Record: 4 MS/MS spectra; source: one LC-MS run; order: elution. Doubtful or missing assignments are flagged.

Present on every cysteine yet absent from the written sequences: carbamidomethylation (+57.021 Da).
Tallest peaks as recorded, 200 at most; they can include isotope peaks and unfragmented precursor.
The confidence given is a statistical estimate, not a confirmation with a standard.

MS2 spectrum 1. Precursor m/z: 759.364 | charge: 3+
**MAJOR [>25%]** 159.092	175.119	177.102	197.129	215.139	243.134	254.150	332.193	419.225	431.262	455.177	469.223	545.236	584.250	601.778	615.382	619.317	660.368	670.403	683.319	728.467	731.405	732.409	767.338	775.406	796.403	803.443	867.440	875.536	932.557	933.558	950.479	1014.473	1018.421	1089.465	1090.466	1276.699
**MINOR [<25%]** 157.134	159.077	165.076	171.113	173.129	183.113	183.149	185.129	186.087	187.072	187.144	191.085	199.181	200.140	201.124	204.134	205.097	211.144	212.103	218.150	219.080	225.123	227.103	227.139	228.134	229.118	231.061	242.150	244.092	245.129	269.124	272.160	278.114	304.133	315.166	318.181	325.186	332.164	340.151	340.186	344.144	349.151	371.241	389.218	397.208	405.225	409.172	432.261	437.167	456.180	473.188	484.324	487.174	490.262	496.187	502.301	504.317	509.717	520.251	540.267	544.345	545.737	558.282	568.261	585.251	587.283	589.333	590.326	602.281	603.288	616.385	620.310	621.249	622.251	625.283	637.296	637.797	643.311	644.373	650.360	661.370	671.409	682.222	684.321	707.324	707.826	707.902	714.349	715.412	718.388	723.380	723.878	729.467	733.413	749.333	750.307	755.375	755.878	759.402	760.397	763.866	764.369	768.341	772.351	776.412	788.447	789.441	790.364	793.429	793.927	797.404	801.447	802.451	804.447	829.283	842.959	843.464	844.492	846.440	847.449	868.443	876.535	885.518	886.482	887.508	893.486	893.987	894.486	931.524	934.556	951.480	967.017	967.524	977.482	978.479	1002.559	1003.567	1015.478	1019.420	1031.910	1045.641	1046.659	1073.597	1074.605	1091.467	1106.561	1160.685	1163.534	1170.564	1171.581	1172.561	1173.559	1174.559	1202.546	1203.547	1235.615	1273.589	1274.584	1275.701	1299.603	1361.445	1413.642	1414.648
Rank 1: ASIYNAMPLEGVM(diox)ALVDFM(ox)R
Match confidence: 40%
Fragment assignments:
159.08: b2
175.12: y1
254.15: b3-18
272.16: b3
405.23: y3-64
469.22: y3
520.25: y4-64
584.25: y4
585.25: y4 13C
619.32: y5-64
620.31: b6
683.32: y5
684.32: y5 13C
732.41: y6-64
733.41: y6-64 13C
796.40: y6
797.40: y6 13C
803.44: y7-64
804.45: y7-64 13C
867.44: y7
868.44: y7 13C

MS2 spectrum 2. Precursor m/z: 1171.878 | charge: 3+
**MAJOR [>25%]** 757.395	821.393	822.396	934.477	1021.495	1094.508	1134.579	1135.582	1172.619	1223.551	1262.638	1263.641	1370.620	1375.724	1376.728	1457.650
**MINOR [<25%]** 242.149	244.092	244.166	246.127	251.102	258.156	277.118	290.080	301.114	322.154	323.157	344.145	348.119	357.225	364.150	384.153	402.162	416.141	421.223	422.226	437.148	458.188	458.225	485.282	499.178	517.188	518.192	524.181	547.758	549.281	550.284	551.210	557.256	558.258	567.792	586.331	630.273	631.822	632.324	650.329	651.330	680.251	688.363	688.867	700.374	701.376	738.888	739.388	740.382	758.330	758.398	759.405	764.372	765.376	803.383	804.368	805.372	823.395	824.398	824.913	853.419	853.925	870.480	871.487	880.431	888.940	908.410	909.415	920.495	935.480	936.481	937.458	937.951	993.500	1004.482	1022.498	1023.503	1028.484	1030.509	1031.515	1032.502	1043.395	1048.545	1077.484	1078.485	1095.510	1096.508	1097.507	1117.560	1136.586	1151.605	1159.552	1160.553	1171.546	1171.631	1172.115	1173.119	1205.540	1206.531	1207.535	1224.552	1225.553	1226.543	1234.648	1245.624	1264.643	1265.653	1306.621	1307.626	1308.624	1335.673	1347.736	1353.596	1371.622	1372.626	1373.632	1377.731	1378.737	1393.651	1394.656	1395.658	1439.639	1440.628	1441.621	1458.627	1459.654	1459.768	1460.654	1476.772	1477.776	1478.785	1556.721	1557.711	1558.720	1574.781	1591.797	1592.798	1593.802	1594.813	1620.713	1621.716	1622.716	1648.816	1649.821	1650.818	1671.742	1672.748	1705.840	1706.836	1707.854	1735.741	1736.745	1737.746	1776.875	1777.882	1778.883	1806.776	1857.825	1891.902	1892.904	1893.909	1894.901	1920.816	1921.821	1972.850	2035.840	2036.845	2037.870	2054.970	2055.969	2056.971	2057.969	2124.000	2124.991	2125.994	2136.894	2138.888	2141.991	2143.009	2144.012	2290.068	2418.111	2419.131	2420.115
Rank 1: DVENVVDHIIQLTDGGADYSFECIGNTQVM(ox)R selected as M+2
Match confidence: 99%
Source protein: S-(hydroxymethyl)glutathione dehydrogenase (adhC, Q0K1Y8) | Species: Cupriavidus necator
Fragment assignments:
242.15: int. IQ
244.09: int. EN
251.10: int. YS
258.16: y2-64
277.12: int. FE
290.08: int. EC
301.11: int. DGGA
322.15: y2
323.16: y2 13C
344.15: b3
357.23: y3-64
364.15: int. SFE
421.22: y3
422.23: y3 13C
437.15: int. FEC
458.19: b4
458.23: int. QLTD
485.28: y4-64
524.18: int. SFEC
547.76: y9^2
549.28: y4
550.28: y4 13C
557.26: b5
558.26: b5 13C
567.79: b10^2
586.33: y5-64
631.82: b11^2
632.32: b11^2 13C
650.33: y5
651.33: y5 13C
688.36: b12^2
688.87: b12^2 13C
700.37: y6-64
701.38: y6-64 13C
738.89: b13^2
739.39: b13^2 13C
757.40: y7-64
758.40: y7-64 13C
759.41: y7-64 13C2
764.37: y6
765.38: y6 13C
803.38: y7-18
804.37: y7-17
805.37: y7-17 13C
821.39: y7
822.40: y7 13C
823.40: y7 13C2
824.40: y7 13C3
824.91: b15^2
853.42: b16^2
853.93: b16^2 13C
870.48: y8-64
871.49: y8-64 13C
880.43: b17-17^2
888.94: b17^2
908.41: b8
909.42: b8 13C
934.48: y8
935.48: y8 13C
936.48: y8 13C2
937.46: b18-18^2
937.95: b18-18^2 13C
993.50: a9
1021.50: b9
1022.50: b9 13C
1023.50: b9 13C2
1030.51: y9-64
1031.52: y9-64 13C
1077.48: y9-17
1078.49: y9-17 13C
1094.51: y9
1095.51: y9 13C
1096.51: y9 13C2
1097.51: y9 13C3
1117.56: b10-17
1134.58: b10
1135.58: b10 13C
1136.59: b10 13C2
1159.55: y10-64
1160.55: y10-64 13C
1205.54: y10-18
1206.53: y10-17
1207.54: y10-17 13C
1223.55: y10
1224.55: y10 13C
1225.55: y10 13C2
1234.65: a11
1262.64: b11
1263.64: b11 13C
1264.64: b11 13C2
1265.65: b11 13C3
1306.62: y11-64
1307.63: y11-64 13C
1308.62: y11-64 13C2
1353.60: y11-17
1370.62: y11
1371.62: y11 13C
1372.63: y11 13C2
1373.63: y11 13C3
1375.72: b12
1376.73: b12 13C
1377.73: b12 13C2
1378.74: b12 13C3
1393.65: y12-64
1394.66: y12-64 13C
1395.66: y12-64 13C2
1439.64: y12-18
1440.63: y12-17
1441.62: y12-17 13C
1457.65: y12
1476.77: b13
1477.78: b13 13C
1478.79: b13 13C2
1556.72: y13-64
1574.78: b14-17
1591.80: b14
1592.80: b14 13C
1593.80: b14 13C2
1594.81: b14 13C3
1620.71: y13
1621.72: y13 13C
1622.72: y13 13C2
1648.82: b15
1649.82: b15 13C
1650.82: b15 13C2
1671.74: y14-64
1672.75: y14-64 13C
1705.84: b16
1706.84: b16 13C
1707.85: b16 13C2
1735.74: y14
1736.75: y14 13C
1737.75: y14 13C2
1776.88: b17
1777.88: b17 13C
1778.88: b17 13C2
1806.78: y15
1891.90: b18
1892.90: b18 13C
1893.91: b18 13C2
1894.90: b18 13C3
1920.82: y17
1921.82: y17 13C
2035.84: y18
2036.85: y18 13C
2054.97: b19
2055.97: b19 13C
2056.97: b19 13C2
2057.97: b19 13C3
2124.00: b20-18
2124.99: b20-18 13C
2125.99: b20-18 13C2
2136.89: y19
2141.99: b20
2143.01: b20 13C
2144.01: b20 13C2
2418.11: b22
2419.13: b22 13C
2420.12: b22 13C2

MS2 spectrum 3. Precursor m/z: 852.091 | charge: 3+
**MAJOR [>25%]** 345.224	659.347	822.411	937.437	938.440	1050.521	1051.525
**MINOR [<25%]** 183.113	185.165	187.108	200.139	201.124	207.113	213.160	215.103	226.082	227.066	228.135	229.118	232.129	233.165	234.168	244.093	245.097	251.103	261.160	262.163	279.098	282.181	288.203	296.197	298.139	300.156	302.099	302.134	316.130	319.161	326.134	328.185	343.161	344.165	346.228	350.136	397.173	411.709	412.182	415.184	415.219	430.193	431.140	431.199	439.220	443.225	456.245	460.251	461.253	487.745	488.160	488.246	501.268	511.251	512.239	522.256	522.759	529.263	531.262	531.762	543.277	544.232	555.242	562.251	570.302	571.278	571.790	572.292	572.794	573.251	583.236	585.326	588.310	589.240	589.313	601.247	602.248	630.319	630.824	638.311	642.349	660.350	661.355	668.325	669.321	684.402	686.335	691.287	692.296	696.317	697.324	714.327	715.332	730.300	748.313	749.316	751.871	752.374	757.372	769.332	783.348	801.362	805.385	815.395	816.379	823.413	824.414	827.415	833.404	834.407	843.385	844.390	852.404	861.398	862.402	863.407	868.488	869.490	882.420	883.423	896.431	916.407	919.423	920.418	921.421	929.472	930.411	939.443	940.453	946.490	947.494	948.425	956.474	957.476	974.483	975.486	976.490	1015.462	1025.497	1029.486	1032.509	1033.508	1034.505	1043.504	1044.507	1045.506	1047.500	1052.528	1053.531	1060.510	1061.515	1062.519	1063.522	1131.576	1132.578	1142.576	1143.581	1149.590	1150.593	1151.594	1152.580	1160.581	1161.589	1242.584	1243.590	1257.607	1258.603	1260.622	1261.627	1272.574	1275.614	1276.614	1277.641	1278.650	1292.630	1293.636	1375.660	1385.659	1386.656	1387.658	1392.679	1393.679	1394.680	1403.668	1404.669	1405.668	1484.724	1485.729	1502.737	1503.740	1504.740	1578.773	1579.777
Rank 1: FLN(deam)GEEGLLSVDQVIDYAQDGLR selected as M+2
Match confidence: 90%
Source protein: NAD-reducing hydrogenase HoxS subunit beta (hoxH, P22320) | Species: Cupriavidus necator
Fragment assignments:
183.11: int. LS-18
185.17: int. VI-28
187.11: int. SV
200.14: int. QV-28
201.12: int. LS
213.16: int. VI
215.10: int. VD
228.14: int. QV
229.12: int. LN(deam)
233.17: a2
234.17: a2 13C
244.09: int. DQ
245.10: int. DQ 13C
251.10: int. DY-28
261.16: b2
262.16: b2 13C
279.10: int. DY
288.20: y2
300.16: int. EGL
302.10: int. N(deam)GE
302.13: int. SVD
328.19: int. VID
343.16: int. VDQ
344.17: int. VDQ 13C
345.22: y3
346.23: y3 13C
350.14: int. DYA
411.71: y7^2
415.18: int. LN(deam)GE
415.22: int. LSVD
430.19: int. SVDQ
431.14: int. N(deam)GEE
431.20: int. SVDQ 13C
443.23: y4-17
456.25: int. DQVI
460.25: y4
461.25: y4 13C
562.25: b5
570.30: y5-18
571.28: y5-17
588.31: y5
589.31: y5 13C
630.32: y11-18^2
630.82: y11-18^2 13C
659.35: y6
660.35: y6 13C
661.36: y6 13C2
691.29: b6
692.30: b6 13C
730.30: b7-18
748.31: b7
749.32: b7 13C
805.39: y7-17
822.41: y7
823.41: y7 13C
824.41: y7 13C2
833.40: a8
834.41: a8 13C
843.39: b8-18
844.39: b8-18 13C
861.40: b8
862.40: b8 13C
863.41: b8 13C2
919.42: y8-18
920.42: y8-17
921.42: y8-17 13C
937.44: y8
938.44: y8 13C
939.44: y8 13C2
940.45: y8 13C3
946.49: a9
947.49: a9 13C
956.47: b9-18
957.48: b9-18 13C
974.48: b9
975.49: b9 13C
976.49: b9 13C2
1032.51: y9-18
1033.51: y9-18 13C
1034.51: y9-18 13C2
1043.50: b10-18
1044.51: b10-18 13C
1045.51: b10-18 13C2
1050.52: y9
1051.53: y9 13C
1052.53: y9 13C2
1053.53: y9 13C3
1061.52: b10
1062.52: b10 13C
1063.52: b10 13C2
1131.58: y10-18
1132.58: y10-18 13C
1142.58: b11-18
1143.58: b11-18 13C
1149.59: y10
1150.59: y10 13C
1151.59: y10 13C2
1160.58: b11
1161.59: b11 13C
1257.61: b12-18
1258.60: b12-18 13C
1260.62: y11-17
1261.63: y11-17 13C
1275.61: b12
1276.61: b12 13C
1277.64: y11
1278.65: y11 13C
1375.66: y12-17
1385.66: b13-18
1386.66: b13-18 13C
1387.66: b13-18 13C2
1392.68: y12
1393.68: y12 13C
1394.68: y12 13C2
1403.67: b13
1404.67: b13 13C
1405.67: b13 13C2
1484.72: b14-18
1485.73: b14-18 13C
1502.74: b14
1503.74: b14 13C
1504.74: b14 13C2
1578.77: y14
1579.78: y14 13C

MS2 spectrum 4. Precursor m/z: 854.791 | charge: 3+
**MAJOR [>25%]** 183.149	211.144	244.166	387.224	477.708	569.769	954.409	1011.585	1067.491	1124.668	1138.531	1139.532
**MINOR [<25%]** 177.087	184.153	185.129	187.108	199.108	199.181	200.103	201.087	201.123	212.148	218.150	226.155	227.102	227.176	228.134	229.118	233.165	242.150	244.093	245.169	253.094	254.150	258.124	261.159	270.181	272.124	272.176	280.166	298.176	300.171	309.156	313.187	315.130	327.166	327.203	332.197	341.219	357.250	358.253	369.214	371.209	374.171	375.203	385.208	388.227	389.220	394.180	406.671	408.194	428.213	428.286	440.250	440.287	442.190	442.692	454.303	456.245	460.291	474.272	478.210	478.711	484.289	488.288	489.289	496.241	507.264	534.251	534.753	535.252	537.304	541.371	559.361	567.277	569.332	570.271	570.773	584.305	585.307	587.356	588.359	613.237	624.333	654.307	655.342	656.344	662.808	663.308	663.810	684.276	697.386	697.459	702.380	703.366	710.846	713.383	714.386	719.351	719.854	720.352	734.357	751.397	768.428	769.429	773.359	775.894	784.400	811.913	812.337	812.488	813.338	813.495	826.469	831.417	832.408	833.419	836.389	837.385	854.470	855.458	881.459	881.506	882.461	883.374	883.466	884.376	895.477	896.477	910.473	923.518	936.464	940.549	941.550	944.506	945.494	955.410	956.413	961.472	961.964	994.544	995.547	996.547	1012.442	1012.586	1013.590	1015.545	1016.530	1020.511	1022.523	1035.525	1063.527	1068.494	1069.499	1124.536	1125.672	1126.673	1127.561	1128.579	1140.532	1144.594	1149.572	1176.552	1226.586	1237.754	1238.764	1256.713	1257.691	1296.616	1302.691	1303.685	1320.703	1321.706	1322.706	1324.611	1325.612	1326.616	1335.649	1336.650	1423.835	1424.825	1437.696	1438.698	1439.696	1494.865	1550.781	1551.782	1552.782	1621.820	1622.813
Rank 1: DHGMTAAQAALAWLLAQDGVIAIPK selected as M+1
Match confidence: 99%
Source protein: Aldehyde reductase, related to diketogulonate reductase (H16_A3186, Q0K6W0) | Species: Cupriavidus necator
Fragment assignments:
183.15: int. IP-28
184.15: int. IP-28 13C
185.13: int. AL
199.18: int. LL-28
200.10: int. AQ
211.14: int. IP
212.15: int. IP 13C
226.16: y2-18
227.18: int. LL
244.09: int. QD
244.17: y2
245.17: y2 13C
253.09: b2
258.12: int. AW
270.18: int. GVI
272.12: int. DGV
272.18: int. WL-28
300.17: int. WL
313.19: int. LAQ
315.13: int. AQD
327.20: int. AALA
341.22: int. GVIA
357.25: y3
358.25: y3 13C
371.21: int. LAW
385.21: int. DGVI
406.67: b8^2
428.21: int. LAQD
428.29: y4
442.19: b9^2
442.69: b9^2 13C
477.71: b10^2
478.21: b10^2 13C
478.71: b10^2 13C2
484.29: int. LAWL
534.25: b11^2
534.75: b11^2 13C
535.25: b11^2 13C2
541.37: y5
569.77: b12^2
570.27: b12^2 13C
570.77: b12^2 13C2
613.24: b6
662.81: b13^2
663.31: b13^2 13C
663.81: b13^2 13C2
684.28: b7
697.46: y7
719.35: b14^2
719.85: b14^2 13C
720.35: b14^2 13C2
775.89: b15^2
812.34: b8
812.49: y8
813.34: b8 13C
813.50: y8 13C
883.37: b9
884.38: b9 13C
923.52: y9-17
940.55: y9
941.55: y9 13C
954.41: b10
955.41: b10 13C
956.41: b10 13C2
961.47: b19^2
1011.59: y10
1012.59: y10 13C
1013.59: y10 13C2
1067.49: b11
1068.49: b11 13C
1069.50: b11 13C2
1124.67: y11
1125.67: y11 13C
1126.67: y11 13C2
1138.53: b12
1139.53: b12 13C
1140.53: b12 13C2
1237.75: y12
1238.76: y12 13C
1296.62: a13
1324.61: b13
1325.61: b13 13C
1326.62: b13 13C2
1423.84: y13
1437.70: b14
1438.70: b14 13C
1439.70: b14 13C2
1494.87: y14
1550.78: b15
1551.78: b15 13C
1552.78: b15 13C2
1621.82: b16
1622.81: b16 13C

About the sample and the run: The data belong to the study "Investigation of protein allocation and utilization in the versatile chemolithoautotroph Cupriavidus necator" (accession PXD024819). organism=Cupriavidus necator H16. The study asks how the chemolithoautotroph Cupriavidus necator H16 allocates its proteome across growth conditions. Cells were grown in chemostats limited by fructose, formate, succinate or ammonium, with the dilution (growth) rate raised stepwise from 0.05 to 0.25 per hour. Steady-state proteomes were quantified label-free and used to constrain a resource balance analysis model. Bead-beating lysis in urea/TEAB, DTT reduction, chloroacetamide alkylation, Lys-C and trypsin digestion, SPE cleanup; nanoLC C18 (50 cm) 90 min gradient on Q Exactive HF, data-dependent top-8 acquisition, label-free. Experimental condition: strain: H16 (DSM 428); genome: GCA_000009285.2; material: whole cells; setting: chemostat steady state; medium: minimal medium, ammonium limitation (fructose carbon source); dilution rate: 0.20 per hour. The enzyme used for digestion was trypsin. Precursors were fragmented using HCD; instrument: Q Exactive HF.